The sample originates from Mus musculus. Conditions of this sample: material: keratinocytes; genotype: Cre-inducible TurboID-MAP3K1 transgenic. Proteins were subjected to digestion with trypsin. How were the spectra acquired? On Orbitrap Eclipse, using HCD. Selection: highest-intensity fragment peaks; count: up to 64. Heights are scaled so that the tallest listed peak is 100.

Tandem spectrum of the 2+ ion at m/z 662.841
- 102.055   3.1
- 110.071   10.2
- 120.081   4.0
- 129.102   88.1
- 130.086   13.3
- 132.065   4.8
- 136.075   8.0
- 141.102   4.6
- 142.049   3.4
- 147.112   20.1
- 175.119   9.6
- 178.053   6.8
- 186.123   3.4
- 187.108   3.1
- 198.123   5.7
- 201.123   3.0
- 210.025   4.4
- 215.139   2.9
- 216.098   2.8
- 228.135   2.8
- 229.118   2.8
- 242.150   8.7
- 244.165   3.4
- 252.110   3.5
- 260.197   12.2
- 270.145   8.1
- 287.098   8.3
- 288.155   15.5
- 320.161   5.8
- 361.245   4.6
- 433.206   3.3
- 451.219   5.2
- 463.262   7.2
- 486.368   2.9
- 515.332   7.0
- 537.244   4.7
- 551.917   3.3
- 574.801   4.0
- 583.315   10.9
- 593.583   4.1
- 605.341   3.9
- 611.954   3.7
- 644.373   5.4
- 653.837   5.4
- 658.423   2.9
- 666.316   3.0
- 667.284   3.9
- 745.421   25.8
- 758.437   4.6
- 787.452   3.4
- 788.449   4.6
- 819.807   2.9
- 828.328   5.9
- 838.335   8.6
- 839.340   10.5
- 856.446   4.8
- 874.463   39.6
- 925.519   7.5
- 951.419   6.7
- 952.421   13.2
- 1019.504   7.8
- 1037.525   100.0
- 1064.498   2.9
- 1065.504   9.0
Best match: TK(+58.01)YETELNLR (60%); something unlisted (40%)
Measured neutral mass: 1323.667 Da
Marked peaks: 102.055: immonium E; 136.075: immonium Y; 175.119: y1; 270.145: b2-H2O; 288.155: b2; 433.206: b3-H2O; 451.219: b3; 515.332: y4; 644.373: y5; 653.837: precursor-H2O++; 745.421: y6; 856.446: y7-H2O; 874.463: y7; 1037.525: y8